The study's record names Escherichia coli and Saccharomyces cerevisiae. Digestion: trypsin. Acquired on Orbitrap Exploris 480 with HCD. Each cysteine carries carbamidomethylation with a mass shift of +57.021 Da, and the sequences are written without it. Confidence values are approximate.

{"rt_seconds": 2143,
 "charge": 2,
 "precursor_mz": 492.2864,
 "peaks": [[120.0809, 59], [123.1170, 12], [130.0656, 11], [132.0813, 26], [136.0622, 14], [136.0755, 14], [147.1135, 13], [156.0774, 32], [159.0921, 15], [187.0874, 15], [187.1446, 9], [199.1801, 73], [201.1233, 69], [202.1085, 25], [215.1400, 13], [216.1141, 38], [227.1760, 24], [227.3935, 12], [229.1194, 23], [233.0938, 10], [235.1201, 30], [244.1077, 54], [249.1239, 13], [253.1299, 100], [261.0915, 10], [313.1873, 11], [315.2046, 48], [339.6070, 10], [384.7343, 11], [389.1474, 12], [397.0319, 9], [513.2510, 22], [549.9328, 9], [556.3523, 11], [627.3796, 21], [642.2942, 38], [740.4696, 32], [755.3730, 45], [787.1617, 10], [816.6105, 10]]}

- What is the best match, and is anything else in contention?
  GWLAQLPAK
Est. probability: 98%

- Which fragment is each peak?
  y1 (147.1135), Imm-W (159.0921), y2-NH3 (201.1233), a2 (216.1141), b2 (244.1077), int LAQ (313.1873), y3 (315.2046), y5 (556.3523), y6 (627.3796), y7 (740.4696)